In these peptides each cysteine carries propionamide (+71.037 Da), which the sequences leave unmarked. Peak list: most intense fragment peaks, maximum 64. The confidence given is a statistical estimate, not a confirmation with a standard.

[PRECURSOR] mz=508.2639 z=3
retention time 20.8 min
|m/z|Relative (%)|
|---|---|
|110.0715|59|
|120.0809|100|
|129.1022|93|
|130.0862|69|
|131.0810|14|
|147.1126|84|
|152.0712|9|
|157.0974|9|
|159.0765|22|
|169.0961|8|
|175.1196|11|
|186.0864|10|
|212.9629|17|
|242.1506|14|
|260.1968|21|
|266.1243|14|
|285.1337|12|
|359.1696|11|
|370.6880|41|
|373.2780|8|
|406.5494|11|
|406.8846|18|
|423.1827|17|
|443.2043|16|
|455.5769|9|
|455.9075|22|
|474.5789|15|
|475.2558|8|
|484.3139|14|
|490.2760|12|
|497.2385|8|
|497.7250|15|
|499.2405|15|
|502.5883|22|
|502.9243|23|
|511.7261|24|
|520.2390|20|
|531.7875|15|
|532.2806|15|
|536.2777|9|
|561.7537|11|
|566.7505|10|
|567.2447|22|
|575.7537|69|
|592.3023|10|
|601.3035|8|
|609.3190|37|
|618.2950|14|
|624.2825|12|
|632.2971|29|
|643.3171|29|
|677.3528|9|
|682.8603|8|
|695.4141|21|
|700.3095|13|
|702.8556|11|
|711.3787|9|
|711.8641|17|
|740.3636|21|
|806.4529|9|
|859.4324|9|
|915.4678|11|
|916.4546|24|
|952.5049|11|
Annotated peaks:
ion	m/z
y1+	147.1126
y2+	260.1968
y3+	373.2780
y6+	695.4141
y8+	952.5049
y10++	609.3190
y10+++	406.5494
y11++	682.8603
y11+++	455.5769
y12++	711.3787
y12+++	474.5789
b2+	159.0765
b4+	443.2043
b6+	700.3095
b9++	511.7261
b10++	575.7537
b11++	632.2971
y1-H2O+	129.1022
y1-NH3+	130.0862
y4-NH3+	484.3139
y7-NH3+	806.4529
y9-H2O++	531.7875
y9-NH3++	532.2806
y12-NH3++	702.8556
b10-H2O++	566.7505
b10-NH3++	567.2447
a2+	131.0810
prec-NH3+++	502.5883
internal QG	186.0864
internal QL	242.1506
internal HQ	266.1243
internal FH	285.1337
immonium H	110.0715
immonium F	120.0809
prec-NH3+++ 13C	502.9243
First choice: TGFHQEQGHQLLK
Confidence: 0.99
PTMs: none | Theoretical neutral mass: 1521.7688 Da | Precursor error: +0.7 ppm | Bonds covered: 11 of 12 | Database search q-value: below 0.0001 | Source protein: Thiopurine S-methyltransferase (TPMT, Q17QQ2) | Location: 38-50 | Protein's organism: Bos taurus | Precursor neutral mass: 1521.770 Da | Order taken from the database: G8-H9

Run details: The origin of the sample is Bos taurus. Sample conditions: strain: German Holstein; material: kidney cortex and medulla; medium: total mixed ration, 15% crude protein. Digested with trypsin. Data were collected on Q Exactive HF.